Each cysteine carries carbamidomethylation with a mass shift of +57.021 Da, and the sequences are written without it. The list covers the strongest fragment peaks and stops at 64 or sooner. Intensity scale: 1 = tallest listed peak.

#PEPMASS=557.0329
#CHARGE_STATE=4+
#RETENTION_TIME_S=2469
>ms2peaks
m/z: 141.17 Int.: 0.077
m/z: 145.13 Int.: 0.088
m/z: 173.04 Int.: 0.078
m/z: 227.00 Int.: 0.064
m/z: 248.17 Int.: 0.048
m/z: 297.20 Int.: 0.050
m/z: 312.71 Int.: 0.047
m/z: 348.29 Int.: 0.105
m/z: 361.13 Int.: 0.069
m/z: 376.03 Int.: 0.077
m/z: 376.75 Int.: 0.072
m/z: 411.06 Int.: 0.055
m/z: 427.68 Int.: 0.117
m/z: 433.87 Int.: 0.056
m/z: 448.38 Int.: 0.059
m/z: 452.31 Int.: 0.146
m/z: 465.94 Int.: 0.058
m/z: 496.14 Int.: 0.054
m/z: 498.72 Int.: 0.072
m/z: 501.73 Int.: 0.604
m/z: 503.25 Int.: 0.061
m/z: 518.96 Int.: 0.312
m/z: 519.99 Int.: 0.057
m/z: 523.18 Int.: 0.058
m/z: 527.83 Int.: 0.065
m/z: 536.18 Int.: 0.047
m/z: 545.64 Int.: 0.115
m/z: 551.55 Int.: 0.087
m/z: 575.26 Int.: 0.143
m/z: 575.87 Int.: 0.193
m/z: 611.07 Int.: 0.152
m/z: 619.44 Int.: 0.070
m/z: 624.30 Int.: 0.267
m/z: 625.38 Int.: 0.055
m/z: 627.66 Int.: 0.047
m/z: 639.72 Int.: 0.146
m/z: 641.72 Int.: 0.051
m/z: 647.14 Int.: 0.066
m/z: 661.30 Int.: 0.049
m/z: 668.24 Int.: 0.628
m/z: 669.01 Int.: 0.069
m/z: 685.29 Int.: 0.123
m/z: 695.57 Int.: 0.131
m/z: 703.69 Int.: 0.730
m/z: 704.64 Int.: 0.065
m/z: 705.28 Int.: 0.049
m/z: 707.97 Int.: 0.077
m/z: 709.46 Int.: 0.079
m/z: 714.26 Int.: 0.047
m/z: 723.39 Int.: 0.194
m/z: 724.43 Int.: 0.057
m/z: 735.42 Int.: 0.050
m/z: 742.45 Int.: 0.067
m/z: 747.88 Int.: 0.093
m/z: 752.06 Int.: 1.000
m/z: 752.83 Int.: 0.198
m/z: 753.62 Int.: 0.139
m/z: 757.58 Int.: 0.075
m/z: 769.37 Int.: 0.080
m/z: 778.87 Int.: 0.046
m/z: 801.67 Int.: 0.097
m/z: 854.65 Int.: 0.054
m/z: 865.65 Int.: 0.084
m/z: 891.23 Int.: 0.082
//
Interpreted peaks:
y9++	518.96
y10++ +L	575.26
y11++ +A	611.07
y12++ +G	639.72
y13++ +G	668.24
y14++ +A	703.69
y15++ +P	752.06
y15+++	501.73
y16++ +V	801.67
y17++ +Q	865.65
y20+++ +DAH	685.29
b2 +TA	173.04
b5 +DAH	496.14
b6 +Q	624.30
b7 +V	723.39
b9 +PA	891.23
b11++ +GG	503.25
a2	145.13
b6 isotope	625.38
b7 isotope	724.43
What it could be:
- TADAHQVPAGGALAVDREGFSR (0.99)
Modifications: none; Chemical formula: C94H149N31O32; Calculated mass: 2224.0985 Da; Mass error: +1.8 ppm; Intensity explained: 59%; Cleavages seen: 10 of 21; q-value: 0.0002; Source protein: Methylenetetrahydrofolate--tRNA-(uracil-5-)-methyltransferase TrmFO (trmFO, A9VXT4); Location: 83-104; Taxon: Methylorubrum extorquens; Order not fixed by the main ion series: T1-A2, D3-H5, A14-R22

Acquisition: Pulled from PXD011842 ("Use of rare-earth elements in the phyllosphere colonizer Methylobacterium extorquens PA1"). Species: Methylorubrum extorquens PA1. Recorded for this sample: strain: PA1; material: bacterial cells. Proteins were cut into peptides with trypsin. MS2 spectra: HCD, acquired on Orbitrap Fusion. MS2 resolution: low (0.5 m/z tolerance).